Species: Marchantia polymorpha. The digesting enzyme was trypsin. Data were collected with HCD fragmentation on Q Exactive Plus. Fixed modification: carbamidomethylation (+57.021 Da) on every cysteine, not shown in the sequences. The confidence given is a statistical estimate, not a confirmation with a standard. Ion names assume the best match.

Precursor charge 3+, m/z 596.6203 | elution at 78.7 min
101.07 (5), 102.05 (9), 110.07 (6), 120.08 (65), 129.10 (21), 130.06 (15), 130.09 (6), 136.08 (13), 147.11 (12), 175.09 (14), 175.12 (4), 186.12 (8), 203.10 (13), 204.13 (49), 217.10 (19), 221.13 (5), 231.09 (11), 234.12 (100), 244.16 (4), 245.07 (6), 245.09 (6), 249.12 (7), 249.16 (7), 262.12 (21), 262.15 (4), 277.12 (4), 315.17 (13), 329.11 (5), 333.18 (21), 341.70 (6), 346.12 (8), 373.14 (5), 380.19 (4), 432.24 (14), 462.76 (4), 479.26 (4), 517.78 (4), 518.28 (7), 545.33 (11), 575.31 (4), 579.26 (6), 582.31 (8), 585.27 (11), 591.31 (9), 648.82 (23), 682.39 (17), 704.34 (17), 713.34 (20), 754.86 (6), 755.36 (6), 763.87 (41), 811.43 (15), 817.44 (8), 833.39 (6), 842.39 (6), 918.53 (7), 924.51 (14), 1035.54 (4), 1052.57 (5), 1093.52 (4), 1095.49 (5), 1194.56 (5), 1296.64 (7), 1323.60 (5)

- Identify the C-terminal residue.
  Lysine, K.

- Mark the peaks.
  147.11: y1 +K, 204.13: y2 +G, 333.18: y3 +E, 432.24: y4 +V, 545.33: y5 +L, 682.39: y6 +H, 341.70: y6++, 811.43: y7 +E, 924.51: y8 +L, 462.76: y8++, 1052.57: y9 +Q, 591.31: y10++ +E, 1296.64: y11 +D, 648.82: y11++, 713.34: y12++ +E, 763.87: y13++ +T, 262.12: b2 +NF, 129.10: y1-H2O, 130.09: y1-NH3, 186.12: y2-H2O, 315.17: y3-H2O, 1035.54: y9-NH3, 517.78: y9-H2O++, 518.28: y9-NH3++, 582.31: y10-H2O++, 704.34: y12-H2O++, 754.86: y13-H2O++, 755.36: y13-NH3++, 245.09: b2-NH3, 234.12: a2, 221.13: internal FT-CO, 245.07: internal ED, 249.12: internal FT, 346.12: internal TED, 373.14: internal DEQ, 380.19: internal LEH, 479.26: internal EHLV, 101.07: imm Q, 102.05: imm E, 110.07: imm H, 120.08: imm F

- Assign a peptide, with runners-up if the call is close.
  {"NFTEDEQLEHLVEGK": "99%"}

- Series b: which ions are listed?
  b2.